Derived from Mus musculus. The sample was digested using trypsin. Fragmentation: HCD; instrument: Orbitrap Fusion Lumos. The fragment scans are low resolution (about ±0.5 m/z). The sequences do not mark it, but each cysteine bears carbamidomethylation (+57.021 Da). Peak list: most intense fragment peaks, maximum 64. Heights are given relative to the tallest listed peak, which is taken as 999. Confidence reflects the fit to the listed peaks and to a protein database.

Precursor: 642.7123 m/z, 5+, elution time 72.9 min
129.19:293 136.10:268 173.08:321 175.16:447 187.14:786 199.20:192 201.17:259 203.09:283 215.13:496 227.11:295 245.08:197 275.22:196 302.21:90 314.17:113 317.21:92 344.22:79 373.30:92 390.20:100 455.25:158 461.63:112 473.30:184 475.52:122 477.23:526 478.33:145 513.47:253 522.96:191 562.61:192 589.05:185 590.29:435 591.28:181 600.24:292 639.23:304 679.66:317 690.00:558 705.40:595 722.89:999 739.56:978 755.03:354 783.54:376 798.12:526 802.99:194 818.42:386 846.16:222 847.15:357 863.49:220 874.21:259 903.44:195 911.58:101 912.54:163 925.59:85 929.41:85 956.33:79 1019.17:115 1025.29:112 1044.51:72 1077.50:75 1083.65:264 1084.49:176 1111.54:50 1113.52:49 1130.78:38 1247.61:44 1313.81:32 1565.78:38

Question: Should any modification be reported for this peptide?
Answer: None.

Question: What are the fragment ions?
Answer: 722.89 is b18^3; 705.40 is y6; 477.23 is y4; 798.12 is b20^3; 590.29 is y5; 818.42 is y7; 783.54 is b13^2; 847.15 is b14^2; 755.03 is b19^3; 679.66 is b17^3; 639.23 is precursor-18^5; 129.19 is y1-18; 1083.65 is b18^2; 874.21 is b22^3; 275.22 is y2; 522.96 is y9^2 or b13^3; 591.28 is y5 isotope; 478.33 is y4 isotope; 1019.17 is b17^2; 390.20 is y3; 373.30 is y3-17; 929.41 is y8-18; 344.22 is y6-18^2; 1044.51 is y9; 1130.78 is y19^2; 1565.78 is b13

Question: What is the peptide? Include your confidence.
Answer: DRWINAGHEEDELKPFVEPELDISDQK
Conf.: almost certain

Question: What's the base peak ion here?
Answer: The identity of the m/z 722.89 peak is b18^3: the first 18 residues (DRWINAGHEEDELKPFVE), charge 3+.

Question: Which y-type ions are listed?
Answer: y2, y3, y4, y5, y6, y7, y9 and y19.